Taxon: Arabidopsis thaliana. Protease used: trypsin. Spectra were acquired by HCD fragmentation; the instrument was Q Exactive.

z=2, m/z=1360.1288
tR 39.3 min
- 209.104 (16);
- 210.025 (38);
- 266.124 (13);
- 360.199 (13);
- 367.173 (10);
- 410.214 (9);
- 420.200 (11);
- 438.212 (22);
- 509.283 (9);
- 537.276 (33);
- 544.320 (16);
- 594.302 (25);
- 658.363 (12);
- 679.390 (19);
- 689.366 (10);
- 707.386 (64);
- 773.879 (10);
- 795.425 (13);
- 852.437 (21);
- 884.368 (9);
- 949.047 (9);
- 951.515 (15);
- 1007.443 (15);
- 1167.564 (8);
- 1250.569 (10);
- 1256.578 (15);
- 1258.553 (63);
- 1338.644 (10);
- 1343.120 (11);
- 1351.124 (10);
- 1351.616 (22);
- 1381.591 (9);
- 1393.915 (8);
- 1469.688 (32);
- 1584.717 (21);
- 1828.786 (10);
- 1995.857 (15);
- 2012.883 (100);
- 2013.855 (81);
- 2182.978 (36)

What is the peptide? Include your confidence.
AHGTAVGLPSEDDMGNSEVGHNALGAGR
Confidence: 0.99
Alternatives: -

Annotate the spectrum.
360.199: y4, 544.320: y6, 658.363: y7, 795.425: y8, 852.437: y9, 951.515: y10, 1167.564: y12, 1338.644: y14, 1469.688: y15, 1584.717: y16, 1828.786: y18, 2012.883: y20, 2182.978: y22, 209.104: b2, 266.124: b3, 367.173: b4, 438.212: b5, 537.276: b6, 594.302: b7, 707.386: b8, 1250.569: b13, 1381.591: b14, 1995.857: y20-NH3, 420.200: b5-H2O, 689.366: b8-H2O, 410.214: a5, 509.283: a6, 679.390: a8, 1351.124: p-H2O^2, 1351.616: p-NH3^2

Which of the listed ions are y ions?
y4, y6, y7, y8, y9, y10, y12, y14, y15, y16, y18, y20 and y22.

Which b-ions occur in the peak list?
b2, b3, b4, b5, b6, b7, b8, b13 and b14.